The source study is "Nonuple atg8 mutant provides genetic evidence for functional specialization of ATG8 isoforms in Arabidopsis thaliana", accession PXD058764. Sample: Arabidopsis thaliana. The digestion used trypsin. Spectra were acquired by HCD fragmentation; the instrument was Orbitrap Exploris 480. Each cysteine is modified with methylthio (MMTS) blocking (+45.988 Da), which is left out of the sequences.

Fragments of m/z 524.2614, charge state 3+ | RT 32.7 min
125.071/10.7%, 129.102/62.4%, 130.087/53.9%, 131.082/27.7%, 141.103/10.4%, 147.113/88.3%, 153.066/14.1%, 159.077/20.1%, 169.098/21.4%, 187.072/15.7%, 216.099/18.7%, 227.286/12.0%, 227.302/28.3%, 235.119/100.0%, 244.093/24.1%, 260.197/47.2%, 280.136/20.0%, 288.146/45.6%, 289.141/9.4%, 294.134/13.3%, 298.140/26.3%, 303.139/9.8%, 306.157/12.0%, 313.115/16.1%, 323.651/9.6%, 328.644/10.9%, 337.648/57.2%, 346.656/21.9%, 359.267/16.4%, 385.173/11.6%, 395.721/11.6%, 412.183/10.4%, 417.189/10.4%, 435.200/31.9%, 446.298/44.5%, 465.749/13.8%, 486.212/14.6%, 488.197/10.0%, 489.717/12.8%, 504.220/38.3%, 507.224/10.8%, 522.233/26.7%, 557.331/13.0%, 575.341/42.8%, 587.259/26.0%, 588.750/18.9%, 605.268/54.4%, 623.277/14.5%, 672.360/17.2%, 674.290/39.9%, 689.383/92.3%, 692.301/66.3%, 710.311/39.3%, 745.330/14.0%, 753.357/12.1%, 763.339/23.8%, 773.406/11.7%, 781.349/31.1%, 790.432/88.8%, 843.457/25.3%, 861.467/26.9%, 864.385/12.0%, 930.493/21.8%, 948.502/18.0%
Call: HPAESTSATNESVLK
Est. probability: 99%
Modifications: none
Chemical formula: C65H107N19O26
Theoretical neutral mass: 1569.7635 Da
Precursor error: -0.7 ppm
Bonds covered: 13 of 14
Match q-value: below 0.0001
Precursor neutral mass: 1569.762 Da
Peak annotations: y1-H2O (129.102) | y1-NH3 (130.087) | SA-CO internal (131.082) | PA-CO internal (141.103) | y1 (147.113) | SA internal (159.077) | PA internal (169.098) | TN internal (216.099) | b2 (235.119) | NE internal (244.093) | y2 (260.197) | b3-H2O (288.146) | PAE internal (298.140) | b6-H2O^2 (303.139) | b3 (306.157) | b7-H2O^2 (346.656) | y3 (359.267) | PAES internal (385.173) | y7^2 (395.721) | b4-H2O (417.189) | b4 (435.200) | y4 (446.298) | y9-H2O^2 (465.749) | b10-H2O^2 (489.717) | b5-H2O (504.220) | b5 (522.233) | y5-H2O (557.331) | y5 (575.341) | b6-H2O (605.268) | b6 (623.277) | y6-NH3 (672.360) | y6 (689.383) | b7-H2O (692.301) | b7 (710.311) | a8 (753.357) | b8-H2O (763.339) | y7-NH3 (773.406) | b8 (781.349) | y7 (790.432) | y8-H2O (843.457) | y8 (861.467) | b9-H2O (864.385) | y9-H2O (930.493) | y9 (948.502)